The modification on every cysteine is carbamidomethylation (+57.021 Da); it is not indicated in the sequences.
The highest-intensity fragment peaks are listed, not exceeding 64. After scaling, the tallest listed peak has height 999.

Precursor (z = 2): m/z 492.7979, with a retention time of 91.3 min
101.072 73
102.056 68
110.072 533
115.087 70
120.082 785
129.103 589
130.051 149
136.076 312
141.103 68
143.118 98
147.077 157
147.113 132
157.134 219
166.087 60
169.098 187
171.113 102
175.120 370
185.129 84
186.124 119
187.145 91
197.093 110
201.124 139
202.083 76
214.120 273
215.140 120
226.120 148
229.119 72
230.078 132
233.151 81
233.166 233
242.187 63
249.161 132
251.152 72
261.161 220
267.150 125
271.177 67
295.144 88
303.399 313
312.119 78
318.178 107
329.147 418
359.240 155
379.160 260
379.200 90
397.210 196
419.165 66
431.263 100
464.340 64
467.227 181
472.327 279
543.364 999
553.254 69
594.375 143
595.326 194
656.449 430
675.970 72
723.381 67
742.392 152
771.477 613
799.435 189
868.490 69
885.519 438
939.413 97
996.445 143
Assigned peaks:
175.120	y1
359.240	y3
472.327	y4
543.364	y5
656.449	y6
771.477	y7
885.519	y8
214.120	b2
329.147	b3
271.177	y2-17
868.490	y8-17
197.093	b2-17
312.119	b3-17
186.124	a2
Best hit: VNDIALAIR
Conf.: 99%
Modifications: none
Calculated mass: 983.5764 Da
Precursor mass error: +4.9 ppm
Explained intensity: 36%
Cleavages seen: 7 of 8
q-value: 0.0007
From protein: Cytochrome c oxidase subunit 5A, mitochondrial (COX5A, Q94514)
Protein positions: 87-95
Protein's organism: Drosophila melanogaster
Order not shown by the fragments: A7-I8

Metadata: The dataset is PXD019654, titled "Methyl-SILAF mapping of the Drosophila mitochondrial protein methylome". Sample from Drosophila melanogaster. Digestion of the proteins employed trypsin. Fragmentation: HCD.